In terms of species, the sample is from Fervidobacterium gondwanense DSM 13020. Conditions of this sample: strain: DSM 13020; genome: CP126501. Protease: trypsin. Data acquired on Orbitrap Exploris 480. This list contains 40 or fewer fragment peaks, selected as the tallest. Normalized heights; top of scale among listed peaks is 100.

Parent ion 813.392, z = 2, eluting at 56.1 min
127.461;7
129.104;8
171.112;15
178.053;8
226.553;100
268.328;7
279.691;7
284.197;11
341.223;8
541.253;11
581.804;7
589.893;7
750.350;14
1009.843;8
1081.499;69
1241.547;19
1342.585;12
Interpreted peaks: y6+ (750.350) | y9+ (1081.499) | y9++ (541.253) | y10+ (1241.547) | y11+ (1342.585) | b2+ (171.112) | b3+ (284.197)
Putative peptide: AVITC(cam)PAYFNDAQR [90%]
Monoisotopic mass: 1624.7668 Da | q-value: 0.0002 | Protein's organism: Fervidobacterium gondwanense